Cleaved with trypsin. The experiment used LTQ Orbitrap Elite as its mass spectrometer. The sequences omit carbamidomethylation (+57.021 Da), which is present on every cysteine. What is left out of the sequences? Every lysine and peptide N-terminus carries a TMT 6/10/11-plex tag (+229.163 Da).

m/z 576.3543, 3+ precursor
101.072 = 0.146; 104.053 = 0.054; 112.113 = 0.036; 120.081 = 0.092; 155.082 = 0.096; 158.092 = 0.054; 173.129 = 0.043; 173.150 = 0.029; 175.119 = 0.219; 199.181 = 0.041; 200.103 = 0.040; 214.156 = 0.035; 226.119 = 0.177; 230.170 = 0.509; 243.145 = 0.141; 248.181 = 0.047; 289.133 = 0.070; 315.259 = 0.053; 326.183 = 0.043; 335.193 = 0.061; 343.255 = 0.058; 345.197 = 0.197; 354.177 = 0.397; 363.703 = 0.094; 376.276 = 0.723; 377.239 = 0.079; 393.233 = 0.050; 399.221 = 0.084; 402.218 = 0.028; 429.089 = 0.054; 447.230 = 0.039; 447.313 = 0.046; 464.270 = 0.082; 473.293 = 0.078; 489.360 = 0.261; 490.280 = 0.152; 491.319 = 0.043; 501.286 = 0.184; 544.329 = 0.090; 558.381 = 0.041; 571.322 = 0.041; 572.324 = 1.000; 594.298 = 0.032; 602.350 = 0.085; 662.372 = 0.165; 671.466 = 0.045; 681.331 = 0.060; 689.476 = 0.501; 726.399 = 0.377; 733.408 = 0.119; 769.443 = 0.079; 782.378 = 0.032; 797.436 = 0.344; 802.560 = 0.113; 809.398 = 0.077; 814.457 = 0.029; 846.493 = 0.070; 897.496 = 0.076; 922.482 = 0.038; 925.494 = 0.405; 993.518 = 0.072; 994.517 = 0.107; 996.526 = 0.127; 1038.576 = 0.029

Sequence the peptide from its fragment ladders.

Charge 3+ and m/z 576.3543 put the neutral mass of the precursor at 1726.041 Da.

The y series is read from the C-terminus and starts from water plus a proton (19.018):
y1 376.276: +357.258 = K(+229.16)
y2 489.360: +113.084 = L/I
y4 689.476: +200.116 = possibly L/I + S, or T + V (order not shown)
y5 802.560: +113.084 = L/I
From the final y ion to the full peptide (MH+): 924.49 = a gap (residues unknown)

From the N-terminus, the b series, with one proton (1.007) as its origin:
b1 345.197: +344.190 = maybe D, after taking off the terminal +229.16
b2 402.218: +57.021 = G
b3 501.286: +99.068 = V
b4 572.324: +71.038 = A
b6 726.399: +154.075 = possibly G + P (order not shown)
b7 797.436: +71.037 = A
b8 925.494: +128.058 = Q
b9 1038.576: +113.082 = L/I

Result: <gap 344.190>GVA<gap 154.075>AQL<gap 200.116>LK, incomplete where a mass is shown. L = Leu or Ile.

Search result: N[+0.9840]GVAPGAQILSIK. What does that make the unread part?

344.190 = [+229.1629]-N[+0.9840] (calculated 344.190)
154.075 = PG (calculated 154.074)
200.116 = LS (calculated 200.116)
Total: 1726.039 Da calculated, 1726.041 Da from the precursor.

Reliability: very high
Annotated peaks: 101.072 -> Imm-Q | 155.082 -> int. PG | 200.103 -> int. AQ | 226.119 -> int. APG | 230.170 -> tag ion | 345.197 -> b(1) | 354.177 -> int. PGAQ | 376.276 -> y(1) | 402.218 -> b(2) | 473.293 -> a(3) | 489.360 -> y(2) | 501.286 -> b(3) | 544.329 -> a(4) | 558.381 -> y(3)-18 | 572.324 -> b(4) | 671.466 -> y(4)-18 | 689.476 -> y(4) | 726.399 -> b(6) | 769.443 -> a(7) | 797.436 -> b(7) | 802.560 -> y(5) | 897.496 -> a(8) | 925.494 -> b(8) | 1038.576 -> b(9)